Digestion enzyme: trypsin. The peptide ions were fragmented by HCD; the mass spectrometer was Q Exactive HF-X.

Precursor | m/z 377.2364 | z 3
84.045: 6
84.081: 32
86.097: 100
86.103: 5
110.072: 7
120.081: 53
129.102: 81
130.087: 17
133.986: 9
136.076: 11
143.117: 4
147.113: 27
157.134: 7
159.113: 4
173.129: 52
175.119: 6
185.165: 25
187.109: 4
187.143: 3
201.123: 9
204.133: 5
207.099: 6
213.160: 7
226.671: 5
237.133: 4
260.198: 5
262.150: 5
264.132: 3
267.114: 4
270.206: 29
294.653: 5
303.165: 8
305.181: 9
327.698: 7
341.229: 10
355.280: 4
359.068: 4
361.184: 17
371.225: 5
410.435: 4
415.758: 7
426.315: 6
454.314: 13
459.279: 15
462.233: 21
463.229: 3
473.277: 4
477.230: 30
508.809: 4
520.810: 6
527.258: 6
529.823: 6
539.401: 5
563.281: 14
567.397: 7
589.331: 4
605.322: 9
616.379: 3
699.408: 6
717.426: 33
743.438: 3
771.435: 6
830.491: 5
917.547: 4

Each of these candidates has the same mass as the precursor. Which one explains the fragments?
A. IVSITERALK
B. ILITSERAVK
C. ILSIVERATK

A, that is, IVSITERALK. Compare the matched b and y ions: 9 for A, 3 for B and 2 for C.

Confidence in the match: almost certain, 99%
Ions assigned: 147.113 [y1], 260.198 [y2], 616.379 [y5], 717.426 [y6], 415.758 [y7^2+], 917.547 [y8], 459.279 [y8^2+], 508.809 [y9^2+], 213.160 [b2], 129.102 [y1-H2O], 130.087 [y1-NH3], 185.165 [a2], 341.229 [int RAL], 84.045 [Imm-E-H2O], 84.081 [Imm-K-NH3], 86.097 [Imm-L/I]